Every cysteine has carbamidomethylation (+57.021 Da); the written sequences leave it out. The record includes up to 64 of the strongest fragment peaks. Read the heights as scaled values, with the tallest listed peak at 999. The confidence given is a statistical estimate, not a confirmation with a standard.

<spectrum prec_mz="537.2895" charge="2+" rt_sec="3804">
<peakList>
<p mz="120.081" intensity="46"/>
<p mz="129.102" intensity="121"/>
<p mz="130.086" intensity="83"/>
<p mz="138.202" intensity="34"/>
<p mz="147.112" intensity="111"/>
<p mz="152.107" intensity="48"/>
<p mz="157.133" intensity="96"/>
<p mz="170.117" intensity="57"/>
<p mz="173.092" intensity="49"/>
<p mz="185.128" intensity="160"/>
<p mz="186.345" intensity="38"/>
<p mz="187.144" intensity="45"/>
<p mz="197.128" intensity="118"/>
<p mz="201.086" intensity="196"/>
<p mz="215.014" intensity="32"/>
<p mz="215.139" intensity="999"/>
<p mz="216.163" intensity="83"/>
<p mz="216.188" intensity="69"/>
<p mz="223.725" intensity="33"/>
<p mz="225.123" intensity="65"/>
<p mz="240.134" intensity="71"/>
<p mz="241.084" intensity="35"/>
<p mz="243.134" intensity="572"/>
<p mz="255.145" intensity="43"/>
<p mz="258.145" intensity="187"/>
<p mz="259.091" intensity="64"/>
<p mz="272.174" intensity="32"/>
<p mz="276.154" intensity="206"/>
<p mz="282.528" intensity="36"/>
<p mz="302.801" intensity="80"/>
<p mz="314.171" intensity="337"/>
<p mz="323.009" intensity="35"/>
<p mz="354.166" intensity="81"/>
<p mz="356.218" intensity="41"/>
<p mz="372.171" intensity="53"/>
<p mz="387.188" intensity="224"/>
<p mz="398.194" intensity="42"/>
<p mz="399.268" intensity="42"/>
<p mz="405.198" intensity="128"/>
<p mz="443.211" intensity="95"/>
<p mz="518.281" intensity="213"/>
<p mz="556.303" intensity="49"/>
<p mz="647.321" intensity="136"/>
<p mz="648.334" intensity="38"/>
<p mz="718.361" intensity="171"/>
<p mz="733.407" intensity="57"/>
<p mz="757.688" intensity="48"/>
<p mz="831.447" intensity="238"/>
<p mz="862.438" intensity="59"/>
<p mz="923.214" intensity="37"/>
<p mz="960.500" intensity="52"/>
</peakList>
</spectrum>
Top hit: LELAELEEK - almost certain
Modifications: none
Formula: C47H80N10O18
Theoretical neutral mass: 1072.5652 Da
Error: -0.7 ppm
Measured neutral mass: 1072.564 Da
Labelled peaks: 129.102 -> y1-H2O, 130.086 -> y1-NH3, 147.112 -> y1, 157.133 -> int(LA-CO), 173.092 -> int(AE-CO), 185.128 -> int(LA), 201.086 -> int(AE), 215.139 -> a2, 225.123 -> b2-H2O, 241.084 -> int(EE-H2O), 243.134 -> b2, 258.145 -> y2-H2O, 259.091 -> int(EE), 276.154 -> y2, 314.171 -> int(ELA), 356.218 -> b3, 387.188 -> y3-H2O, 405.198 -> y3, 443.211 -> int(ELAE), 518.281 -> y4, 556.303 -> b5, 647.321 -> y5, 718.361 -> y6, 831.447 -> y7

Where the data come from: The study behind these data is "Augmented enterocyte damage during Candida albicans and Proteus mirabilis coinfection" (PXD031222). The study's record names Candida albicans and Proteus mirabilis HI4320. Experimental condition: strain: HI4320; medium: KBM cell culture medium; treatment: none (unconditioned medium); time: 5 h. Protein digestion was performed with trypsin. Measurements were performed with Q Exactive HF as the instrument.